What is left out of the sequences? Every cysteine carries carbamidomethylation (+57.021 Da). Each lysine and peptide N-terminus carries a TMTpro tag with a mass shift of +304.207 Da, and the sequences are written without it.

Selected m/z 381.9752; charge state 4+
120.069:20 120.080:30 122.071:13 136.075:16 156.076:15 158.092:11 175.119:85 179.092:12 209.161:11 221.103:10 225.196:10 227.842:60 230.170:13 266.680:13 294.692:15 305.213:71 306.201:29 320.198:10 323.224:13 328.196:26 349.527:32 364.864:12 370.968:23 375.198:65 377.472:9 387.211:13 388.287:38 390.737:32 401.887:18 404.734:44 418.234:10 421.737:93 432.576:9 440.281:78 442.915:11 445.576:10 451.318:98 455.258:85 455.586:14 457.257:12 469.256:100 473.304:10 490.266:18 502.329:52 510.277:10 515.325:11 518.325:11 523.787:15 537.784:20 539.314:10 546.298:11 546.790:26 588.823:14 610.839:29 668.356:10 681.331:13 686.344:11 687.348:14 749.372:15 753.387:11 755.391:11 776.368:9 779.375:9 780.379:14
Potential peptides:
* ARFEEHK [0.95]
Explained intensity: 25%
Bonds covered: 4 of 6
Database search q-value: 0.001
Protein: NADH dehydrogenase [ubiquinone] 1 beta subcomplex subunit 9 (NDUFB9, Q9Y6M9)
Taxon: Homo sapiens
Assignments:
120.069 20 ?
120.080 30 F immonium
122.071 13 ?
136.075 16 ?
156.076 15 ?
158.092 11 ?
175.119 85 ?
179.092 12 ?
209.161 11 ?
221.103 10 ?
225.196 10 ?
227.842 60 ?
230.170 13 ?
266.680 13 b2^2
294.692 15 y2^2
305.213 71 intact tag
306.201 29 ?
320.198 10 ?
323.224 13 ?
328.196 26 ?
349.527 32 ?
364.864 12 ?
370.968 23 ?
375.198 65 ?
377.472 9 p-H2O^4
387.211 13 ?
388.287 38 ?
390.737 32 ?
401.887 18 ?
404.734 44 b4^2
418.234 10 ?
421.737 93 ?
432.576 9 ?
440.281 78 ?
442.915 11 ?
445.576 10 ?
451.318 98 y1
455.258 85 ?
455.586 14 ?
457.257 12 ?
469.256 100 b5^2
473.304 10 ?
490.266 18 ?
502.329 52 ?
510.277 10 ?
515.325 11 b2-NH3
518.325 11 ?
523.787 15 ?
537.784 20 b6^2
539.314 10 ?
546.298 11 ?
546.790 26 ?
588.823 14 ?
610.839 29 ?
668.356 10 ?
681.331 13 ?
686.344 11 ?
687.348 14 ?
749.372 15 ?
753.387 11 ?
755.391 11 ?
776.368 9 ?
779.375 9 ?
780.379 14 ?

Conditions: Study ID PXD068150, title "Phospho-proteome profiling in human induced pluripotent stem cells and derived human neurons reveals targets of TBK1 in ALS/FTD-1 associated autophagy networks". The sample was obtained from Homo sapiens. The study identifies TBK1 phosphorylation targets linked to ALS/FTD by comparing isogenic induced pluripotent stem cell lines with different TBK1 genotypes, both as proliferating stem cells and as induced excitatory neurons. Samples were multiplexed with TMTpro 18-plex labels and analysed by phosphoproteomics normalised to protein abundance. Cleavage enzyme: trypsin. The technique used to fragment the peptides was HCD.